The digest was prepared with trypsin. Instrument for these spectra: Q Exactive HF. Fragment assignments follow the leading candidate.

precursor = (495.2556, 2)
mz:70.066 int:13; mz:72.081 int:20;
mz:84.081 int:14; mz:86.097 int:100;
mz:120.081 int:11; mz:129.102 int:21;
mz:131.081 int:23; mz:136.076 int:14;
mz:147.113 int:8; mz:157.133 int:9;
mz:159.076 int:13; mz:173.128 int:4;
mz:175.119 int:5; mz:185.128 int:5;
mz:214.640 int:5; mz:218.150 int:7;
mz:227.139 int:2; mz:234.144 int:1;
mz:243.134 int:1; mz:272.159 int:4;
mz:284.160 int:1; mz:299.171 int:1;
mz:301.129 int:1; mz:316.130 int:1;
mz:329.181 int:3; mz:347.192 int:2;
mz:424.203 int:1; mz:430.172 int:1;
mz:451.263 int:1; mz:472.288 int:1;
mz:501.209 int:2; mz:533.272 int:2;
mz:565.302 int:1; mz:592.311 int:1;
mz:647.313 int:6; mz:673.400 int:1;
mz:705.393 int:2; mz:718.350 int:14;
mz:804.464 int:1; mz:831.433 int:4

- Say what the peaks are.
  147.113: y1, 218.150: y2, 347.192: y3, 533.272: y4, 647.313: y5, 718.350: y6, 831.433: y7, 159.076: b2, 272.159: b3, 129.102: y1-H2O, 329.181: y3-H2O, 131.081: a2, 157.133: int AI-CO, 185.128: int AI, 299.171: int IAN, 301.129: int NW, 316.130: int WE, 430.172: int NWE, 501.209: int ANWE, 84.081: imm. K-NH3, 86.097: imm. L/I

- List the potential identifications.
  SAIANWEAK
Confidence: 99%
Competing matches: n/a